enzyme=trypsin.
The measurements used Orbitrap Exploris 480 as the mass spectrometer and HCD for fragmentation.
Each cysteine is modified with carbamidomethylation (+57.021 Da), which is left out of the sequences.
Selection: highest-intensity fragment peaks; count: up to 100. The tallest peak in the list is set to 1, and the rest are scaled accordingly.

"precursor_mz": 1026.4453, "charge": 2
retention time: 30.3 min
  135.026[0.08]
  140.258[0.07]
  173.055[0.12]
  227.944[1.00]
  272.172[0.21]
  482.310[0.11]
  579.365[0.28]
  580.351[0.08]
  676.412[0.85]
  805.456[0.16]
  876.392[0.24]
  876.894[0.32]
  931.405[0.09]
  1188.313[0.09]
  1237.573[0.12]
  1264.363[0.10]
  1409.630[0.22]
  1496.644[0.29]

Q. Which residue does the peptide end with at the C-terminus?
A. R = arginine.

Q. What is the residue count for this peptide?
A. The peptide is 20 residues long.

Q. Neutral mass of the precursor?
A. Subtract 1.00728 from the m/z and multiply the result by 2: 2050.876 Da.

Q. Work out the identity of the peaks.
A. 272.172 is y2 | 482.310 is y4 | 579.365 is y5 | 676.412 is y6 | 805.456 is y7 | 1237.573 is y11 | 1409.630 is y13 | 1496.644 is y14 | 876.392 is y17++ | 173.055 is b2 | 931.405 is y18-H2O++ | 876.894 is y17++ iso1

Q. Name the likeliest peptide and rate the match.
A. GDQPSASGDSDDDEPPPLPR
Est. probability: 99%

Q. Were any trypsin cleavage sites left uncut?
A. No.

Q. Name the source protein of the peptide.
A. Membrane-associated progesterone receptor component 1 (PGRMC1, A0A0P6JGD8, Heterocephalus glaber), residues 48 to 67.

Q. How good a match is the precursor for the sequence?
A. The expected m/z is 1026.4431, making the error +2.2 ppm.

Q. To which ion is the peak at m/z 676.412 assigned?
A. m/z 676.412 is labelled y6, which refers to the last 6 residues (PPPLPR), charge 1+.